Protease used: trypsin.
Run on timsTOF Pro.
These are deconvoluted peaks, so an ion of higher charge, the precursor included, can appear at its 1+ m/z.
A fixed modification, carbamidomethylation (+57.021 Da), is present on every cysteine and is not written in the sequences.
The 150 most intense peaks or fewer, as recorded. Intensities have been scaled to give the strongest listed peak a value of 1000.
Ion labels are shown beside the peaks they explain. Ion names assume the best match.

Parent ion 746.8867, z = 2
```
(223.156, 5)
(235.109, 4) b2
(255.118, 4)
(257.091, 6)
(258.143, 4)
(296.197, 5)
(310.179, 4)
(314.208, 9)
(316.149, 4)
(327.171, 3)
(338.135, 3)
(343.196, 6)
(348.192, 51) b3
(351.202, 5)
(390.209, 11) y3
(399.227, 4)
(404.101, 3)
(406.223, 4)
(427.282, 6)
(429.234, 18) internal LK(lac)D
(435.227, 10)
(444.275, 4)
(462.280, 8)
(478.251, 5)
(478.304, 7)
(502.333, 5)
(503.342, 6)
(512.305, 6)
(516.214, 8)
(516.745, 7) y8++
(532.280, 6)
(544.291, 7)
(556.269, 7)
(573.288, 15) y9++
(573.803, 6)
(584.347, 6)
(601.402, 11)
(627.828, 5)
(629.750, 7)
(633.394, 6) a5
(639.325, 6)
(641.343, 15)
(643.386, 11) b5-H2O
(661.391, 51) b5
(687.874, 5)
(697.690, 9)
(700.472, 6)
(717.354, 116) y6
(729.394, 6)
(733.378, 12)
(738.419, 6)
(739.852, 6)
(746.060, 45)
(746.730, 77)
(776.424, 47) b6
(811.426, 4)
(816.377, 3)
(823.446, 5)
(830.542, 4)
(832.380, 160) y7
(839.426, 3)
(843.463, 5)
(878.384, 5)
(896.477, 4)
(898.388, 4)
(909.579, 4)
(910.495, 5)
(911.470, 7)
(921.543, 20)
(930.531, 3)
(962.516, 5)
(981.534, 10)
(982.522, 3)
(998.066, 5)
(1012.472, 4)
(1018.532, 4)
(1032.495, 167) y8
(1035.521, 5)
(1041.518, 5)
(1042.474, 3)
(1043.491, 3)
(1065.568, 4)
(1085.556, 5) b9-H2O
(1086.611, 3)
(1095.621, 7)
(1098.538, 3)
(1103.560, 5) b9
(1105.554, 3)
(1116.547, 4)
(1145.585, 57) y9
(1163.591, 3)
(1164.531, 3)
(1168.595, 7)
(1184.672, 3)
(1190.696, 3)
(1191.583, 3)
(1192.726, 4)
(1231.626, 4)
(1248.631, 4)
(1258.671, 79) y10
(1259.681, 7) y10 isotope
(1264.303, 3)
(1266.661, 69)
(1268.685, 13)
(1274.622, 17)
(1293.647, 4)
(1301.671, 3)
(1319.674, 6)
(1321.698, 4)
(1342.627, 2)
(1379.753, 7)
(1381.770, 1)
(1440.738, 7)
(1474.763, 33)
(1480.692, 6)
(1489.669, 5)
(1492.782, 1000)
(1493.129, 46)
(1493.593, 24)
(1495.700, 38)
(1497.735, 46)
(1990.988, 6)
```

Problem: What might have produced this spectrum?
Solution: SFLLK(lac)DPETSQR 0.90